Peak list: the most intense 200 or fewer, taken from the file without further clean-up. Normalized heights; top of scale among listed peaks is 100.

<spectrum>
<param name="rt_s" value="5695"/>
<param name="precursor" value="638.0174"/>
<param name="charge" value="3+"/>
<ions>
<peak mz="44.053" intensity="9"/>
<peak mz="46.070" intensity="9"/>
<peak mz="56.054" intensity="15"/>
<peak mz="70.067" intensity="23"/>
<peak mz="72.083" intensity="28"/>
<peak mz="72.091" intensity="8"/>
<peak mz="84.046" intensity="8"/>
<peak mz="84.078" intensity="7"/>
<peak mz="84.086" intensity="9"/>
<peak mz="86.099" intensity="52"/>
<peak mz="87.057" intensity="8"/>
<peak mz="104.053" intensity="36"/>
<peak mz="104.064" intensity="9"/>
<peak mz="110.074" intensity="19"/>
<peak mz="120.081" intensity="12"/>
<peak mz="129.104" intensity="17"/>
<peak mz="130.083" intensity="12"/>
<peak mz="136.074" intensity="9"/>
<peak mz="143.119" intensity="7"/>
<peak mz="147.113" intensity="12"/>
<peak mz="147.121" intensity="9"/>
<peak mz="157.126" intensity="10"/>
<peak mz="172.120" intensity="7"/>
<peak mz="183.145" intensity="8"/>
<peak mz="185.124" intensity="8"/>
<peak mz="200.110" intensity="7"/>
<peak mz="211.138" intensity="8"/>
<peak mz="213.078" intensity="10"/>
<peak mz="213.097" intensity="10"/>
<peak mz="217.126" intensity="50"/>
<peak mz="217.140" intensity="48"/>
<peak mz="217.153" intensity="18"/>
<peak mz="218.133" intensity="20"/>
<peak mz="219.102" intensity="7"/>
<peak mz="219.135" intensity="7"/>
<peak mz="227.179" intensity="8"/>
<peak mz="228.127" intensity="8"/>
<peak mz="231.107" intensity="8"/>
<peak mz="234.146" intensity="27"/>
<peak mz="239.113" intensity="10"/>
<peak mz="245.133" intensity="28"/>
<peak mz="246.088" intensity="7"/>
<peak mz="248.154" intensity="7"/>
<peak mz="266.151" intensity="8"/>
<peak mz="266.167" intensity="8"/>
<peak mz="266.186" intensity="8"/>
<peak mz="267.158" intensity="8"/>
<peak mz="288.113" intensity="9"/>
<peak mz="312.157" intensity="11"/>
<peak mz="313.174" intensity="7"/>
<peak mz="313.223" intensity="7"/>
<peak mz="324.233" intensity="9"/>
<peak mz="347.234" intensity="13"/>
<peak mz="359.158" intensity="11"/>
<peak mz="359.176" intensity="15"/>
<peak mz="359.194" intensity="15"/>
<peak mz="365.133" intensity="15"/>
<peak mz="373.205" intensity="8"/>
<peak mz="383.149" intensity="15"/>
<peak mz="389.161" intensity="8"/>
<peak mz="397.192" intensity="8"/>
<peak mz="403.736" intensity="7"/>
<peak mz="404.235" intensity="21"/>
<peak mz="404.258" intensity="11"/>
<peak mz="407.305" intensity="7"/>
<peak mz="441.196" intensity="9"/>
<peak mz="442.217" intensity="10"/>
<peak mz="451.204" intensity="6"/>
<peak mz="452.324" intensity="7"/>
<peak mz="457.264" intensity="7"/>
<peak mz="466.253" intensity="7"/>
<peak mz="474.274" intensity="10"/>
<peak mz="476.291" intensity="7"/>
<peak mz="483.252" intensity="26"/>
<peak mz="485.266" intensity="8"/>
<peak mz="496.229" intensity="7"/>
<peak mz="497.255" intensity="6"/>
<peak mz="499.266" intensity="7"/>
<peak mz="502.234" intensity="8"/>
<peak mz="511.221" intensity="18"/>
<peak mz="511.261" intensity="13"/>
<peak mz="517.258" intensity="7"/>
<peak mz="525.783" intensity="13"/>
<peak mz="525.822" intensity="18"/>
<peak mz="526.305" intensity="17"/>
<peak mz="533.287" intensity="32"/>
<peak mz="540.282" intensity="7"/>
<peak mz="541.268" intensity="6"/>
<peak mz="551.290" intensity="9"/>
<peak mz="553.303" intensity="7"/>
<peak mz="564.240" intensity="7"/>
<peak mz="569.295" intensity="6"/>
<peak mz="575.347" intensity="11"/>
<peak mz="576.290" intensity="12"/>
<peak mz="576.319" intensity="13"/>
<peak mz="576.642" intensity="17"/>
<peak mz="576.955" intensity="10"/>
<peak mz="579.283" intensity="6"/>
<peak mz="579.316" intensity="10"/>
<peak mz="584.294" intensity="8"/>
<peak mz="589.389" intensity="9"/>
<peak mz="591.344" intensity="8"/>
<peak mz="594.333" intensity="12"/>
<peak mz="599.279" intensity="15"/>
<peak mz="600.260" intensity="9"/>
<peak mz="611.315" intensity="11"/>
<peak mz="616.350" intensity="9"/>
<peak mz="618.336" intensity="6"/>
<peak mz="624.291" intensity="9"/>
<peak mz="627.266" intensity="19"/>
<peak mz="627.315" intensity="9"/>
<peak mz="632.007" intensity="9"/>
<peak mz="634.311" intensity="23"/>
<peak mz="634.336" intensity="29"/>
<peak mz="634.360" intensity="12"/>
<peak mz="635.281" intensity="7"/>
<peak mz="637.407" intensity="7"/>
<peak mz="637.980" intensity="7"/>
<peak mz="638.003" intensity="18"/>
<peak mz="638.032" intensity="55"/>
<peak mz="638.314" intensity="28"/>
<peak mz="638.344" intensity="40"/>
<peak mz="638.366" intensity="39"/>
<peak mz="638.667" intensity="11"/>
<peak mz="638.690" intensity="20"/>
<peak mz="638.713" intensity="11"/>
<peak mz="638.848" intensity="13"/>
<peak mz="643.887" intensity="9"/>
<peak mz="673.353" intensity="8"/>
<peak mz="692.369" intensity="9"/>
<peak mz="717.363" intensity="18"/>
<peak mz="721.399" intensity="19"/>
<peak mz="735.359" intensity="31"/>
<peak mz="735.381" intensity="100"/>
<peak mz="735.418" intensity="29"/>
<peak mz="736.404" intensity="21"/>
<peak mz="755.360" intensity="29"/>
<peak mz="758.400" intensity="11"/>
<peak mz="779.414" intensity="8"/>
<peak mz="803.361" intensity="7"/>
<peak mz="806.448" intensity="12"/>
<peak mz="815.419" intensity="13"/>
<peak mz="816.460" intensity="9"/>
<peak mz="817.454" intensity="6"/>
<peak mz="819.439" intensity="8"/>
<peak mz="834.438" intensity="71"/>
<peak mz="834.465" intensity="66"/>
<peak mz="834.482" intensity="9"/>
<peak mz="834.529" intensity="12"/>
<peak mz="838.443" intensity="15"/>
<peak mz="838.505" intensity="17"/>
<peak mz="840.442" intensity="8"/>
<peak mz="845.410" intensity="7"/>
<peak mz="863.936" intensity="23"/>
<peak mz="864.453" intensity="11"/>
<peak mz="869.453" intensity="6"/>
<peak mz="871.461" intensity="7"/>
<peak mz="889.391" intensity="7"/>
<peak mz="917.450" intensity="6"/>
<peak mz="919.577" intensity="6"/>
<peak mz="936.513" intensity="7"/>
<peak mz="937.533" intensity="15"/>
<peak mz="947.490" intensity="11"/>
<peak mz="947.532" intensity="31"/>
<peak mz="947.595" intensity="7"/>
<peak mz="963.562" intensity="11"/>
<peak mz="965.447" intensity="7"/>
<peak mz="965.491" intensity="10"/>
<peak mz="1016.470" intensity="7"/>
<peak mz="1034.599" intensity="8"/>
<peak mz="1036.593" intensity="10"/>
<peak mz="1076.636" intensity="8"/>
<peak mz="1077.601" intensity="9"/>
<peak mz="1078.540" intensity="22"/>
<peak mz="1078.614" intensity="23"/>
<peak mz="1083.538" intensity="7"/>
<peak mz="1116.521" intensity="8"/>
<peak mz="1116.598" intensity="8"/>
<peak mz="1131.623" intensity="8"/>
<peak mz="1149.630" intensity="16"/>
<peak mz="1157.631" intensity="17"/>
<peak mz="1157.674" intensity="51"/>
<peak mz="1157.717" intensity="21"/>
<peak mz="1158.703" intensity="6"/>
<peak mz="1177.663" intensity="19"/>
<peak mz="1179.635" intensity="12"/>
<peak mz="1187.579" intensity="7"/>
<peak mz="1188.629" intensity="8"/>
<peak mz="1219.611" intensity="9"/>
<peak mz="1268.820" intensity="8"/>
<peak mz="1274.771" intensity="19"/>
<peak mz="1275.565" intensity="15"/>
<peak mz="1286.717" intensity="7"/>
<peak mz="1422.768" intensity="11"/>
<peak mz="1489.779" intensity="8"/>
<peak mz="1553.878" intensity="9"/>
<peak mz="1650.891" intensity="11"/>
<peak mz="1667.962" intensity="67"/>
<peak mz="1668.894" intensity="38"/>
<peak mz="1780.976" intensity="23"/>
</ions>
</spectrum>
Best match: MLNMHKPLIVTTEGLSK (99%)
Chemical formula: C84H146N22O24S2
Intensity explained: 43%
Backbone bonds with an ion: 14 of 16
Source protein: Iron-containing alcohol dehydrogenase (Lreu_0030, A5VHI2)
Organism: Limosilactobacillus reuteri
Observed mass: 1911.030 Da
Assignments:
- 70.067: imm(P)
- 72.083: imm(V)
- 84.046: imm(E-H2O)
- 84.078: imm(K-NH3)
- 86.099: imm(L/I)
- 87.057: imm(N)
- 104.053: imm(M)
- 110.074: imm(H)
- 129.104: y(1)-H2O
- 130.083: y(1)-NH3
- 147.113: y(1)
- 217.126: y(2)-NH3
- 217.140: a(2)
- 227.179: int LI
- 234.146: y(2)
- 245.133: b(2)
- 246.088: int NM
- 267.158: y(5)^2+
- 324.233: int PLI
- 347.234: y(3)
- 359.176: b(3)
- 359.194: y(7)-H2O^2+
- 383.149: int NMH
- 389.161: int TTEG
- 404.258: y(4)
- 452.324: int KPLI
- 474.274: y(9)^2+
- 476.291: int HKPL
- 483.252: b(8)^2+
- 496.229: int LNMH
- 533.287: y(5)
- 594.333: y(16)^3+
- 599.279: a(5)
- 616.350: y(6)-H2O
- 627.266: b(5)
- 632.007: parent-H2O^3+
- 634.336: y(6)
- 634.360: y(12)-H2O^2+
- 717.363: y(7)-H2O
- 735.381: y(7)
- 755.360: b(6)
- 816.460: y(8)-H2O
- 817.454: y(8)-H2O 13C
- 834.438: b(7)-H2O
- 834.465: y(8)
- 947.490: b(8)-H2O
- 947.532: y(9)
- 965.491: b(8)
- 1078.614: b(9)
- 1157.674: y(11)
- 1177.663: b(10)
- 1553.878: y(14)
- 1650.891: y(15)-NH3
- 1667.962: y(15)
- 1780.976: y(16)

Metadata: Cells removed by repeated centrifugation and 0.45 µm filtration; vesicles pelleted by ultracentrifugation. Pellets lysed by pressure in n-propanol/ammonium bicarbonate; pressure-cycling trypsin digestion; C18 nano-LC 180 min gradient, TripleTOF 5600 data-dependent MS/MS. Experimental condition: organism: Lactobacillus reuteri; strain: ATCC 23272; material: cell pellet; time: 60 h growth; medium: MRS broth, anaerobic. The protein sample was treated with trypsin for digestion. Instrument of acquisition: TripleTOF 5600.